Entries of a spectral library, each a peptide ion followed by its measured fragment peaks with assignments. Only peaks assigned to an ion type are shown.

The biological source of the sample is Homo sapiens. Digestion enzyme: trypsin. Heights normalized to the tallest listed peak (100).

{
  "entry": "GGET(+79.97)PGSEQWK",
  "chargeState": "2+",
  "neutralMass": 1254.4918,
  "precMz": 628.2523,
  "ms2": [[216.10, 5, "a3+"], [327.12, 23, "b4-H3PO4+"], [333.19, 9, "y2+"], [424.18, 4, "b5-H3PO4+"], [425.11, 4, "b4+"], [457.72, 14, "y8-H3PO4++"], [461.25, 5, "y3+"], [497.71, 6, "y8-H2O++"], [522.24, 6, "y9-H3PO4++"], [568.24, 8, "b7-H3PO4+"], [571.24, 7, "y9++"], [579.18, 5, "b6+"], [579.27, 100, "p-H3PO4++"], [619.25, 6, "p-H2O++"], [619.75, 6, "p-NH3++"], [677.33, 7, "y5+"], [734.34, 10, "y6+"], [813.38, 5, "y7-H2O+"], [825.34, 12, "b9-H3PO4+"], [831.40, 76, "y7+"], [914.42, 9, "y8-H3PO4+"], [915.43, 10, "y8-H3PO4+ iso1"]]
}
Confidence: 99%